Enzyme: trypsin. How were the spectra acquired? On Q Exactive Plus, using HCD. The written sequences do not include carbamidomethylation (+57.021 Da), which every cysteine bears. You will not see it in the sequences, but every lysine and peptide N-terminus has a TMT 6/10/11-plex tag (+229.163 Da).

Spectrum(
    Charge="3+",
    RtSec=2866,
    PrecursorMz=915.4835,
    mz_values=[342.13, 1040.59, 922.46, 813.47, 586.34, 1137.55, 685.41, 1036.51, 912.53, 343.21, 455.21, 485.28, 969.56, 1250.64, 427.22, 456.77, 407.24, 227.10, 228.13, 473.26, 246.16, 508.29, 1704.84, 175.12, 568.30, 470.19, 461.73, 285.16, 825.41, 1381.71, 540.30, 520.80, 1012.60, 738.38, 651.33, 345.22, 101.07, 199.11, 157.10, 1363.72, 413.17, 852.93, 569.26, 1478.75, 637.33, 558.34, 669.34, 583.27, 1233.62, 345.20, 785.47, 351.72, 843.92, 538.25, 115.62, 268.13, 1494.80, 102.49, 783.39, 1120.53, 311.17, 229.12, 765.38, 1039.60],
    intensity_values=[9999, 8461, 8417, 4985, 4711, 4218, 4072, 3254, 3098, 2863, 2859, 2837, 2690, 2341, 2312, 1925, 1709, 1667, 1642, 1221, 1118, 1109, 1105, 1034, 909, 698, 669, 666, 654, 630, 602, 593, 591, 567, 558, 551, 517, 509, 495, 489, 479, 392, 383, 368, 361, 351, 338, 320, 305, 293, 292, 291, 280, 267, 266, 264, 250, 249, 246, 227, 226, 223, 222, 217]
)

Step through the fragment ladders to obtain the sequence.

From precursor m/z 915.4835 and charge 3+, the neutral mass comes to 2743.429 Da.

y series (read from the C-terminus; start 19.018, water plus a proton):
y1 175.12: +156.10 = R
y2 246.16: +71.04 = A
y3 345.22: +99.06 = V
y4 508.29: +163.07 = Y
y5 637.33: +129.04 = E
y6 738.38: +101.05 = T
y7 825.41: +87.03 = S
y8 922.46: +97.05 = P
y9 1036.51: +114.05 = N
y10 1137.55: +101.04 = T
y11 1250.64: +113.09 = L/I
y12 1363.72: +113.08 = L/I
y13 1478.75: +115.03 = D
y15 1704.84: +226.09 = a gap (could be E + P, in either order)
Step from the last y ion to MH+: 1039.60 = a gap, left open

Stepping through the b ions from the N-terminus, beginning from a proton (1.007):
b1 345.20: +344.19 = D with the terminal +229.16
b(n) 473.26: +128.06 = a gap (could be Q, or A + G, in either order)
b(n) 586.34: +113.08 = L/I
b(n) 685.41: +99.07 = V
b(n) 813.47: +128.06 = Q
b(n) 912.53: +99.06 = V
b(n) 969.56: +57.03 = G
b(n) 1040.59: +71.03 = A
b(n) 1381.71: +341.12 = a gap, left open
b(n) 1494.80: +113.09 = L/I

Combined: D[gap 128.06]LVQVGA[gap 226.09]DLLTNPSTEYVAR. These steps give only the mass of each gap. Read L as L or I.

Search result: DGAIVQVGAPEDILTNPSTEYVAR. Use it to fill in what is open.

The gap of 128.06 is GA, calculated 128.059.
The gap of 226.09 is PE, calculated 226.095.
Calculated mass 2743.423 Da; observed 2743.429 Da.

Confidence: 99%
Peak identities: {"342.13": "int PED", "1040.59": "b9", "922.46": "y8", "813.47": "b6", "586.34": "b4", "1137.55": "y10", "685.41": "b5", "1036.51": "y9", "912.53": "b7", "455.21": "int PEDI", "969.56": "b8", "1250.64": "y11", "227.10": "int PE", "228.13": "int VQ", "473.26": "b3", "246.16": "y2", "508.29": "y4", "1704.84": "y15", "175.12": "y1", "568.30": "int PEDIL", "461.73": "y8++", "285.16": "int QVG", "825.41": "y7", "1381.71": "b12", "1012.60": "a9", "738.38": "y6", "345.22": "y3", "101.07": "imm Q", "199.11": "int PE-CO", "157.10": "int VG", "1363.72": "y12", "413.17": "int APED", "852.93": "y15++", "1478.75": "y13", "637.33": "y5", "558.34": "a4", "669.34": "int PEDILT", "1233.62": "y11-NH3", "345.20": "b1", "785.47": "a6", "843.92": "y15-H2O++", "1494.80": "b13", "1120.53": "y10-NH3", "229.12": "int DI"}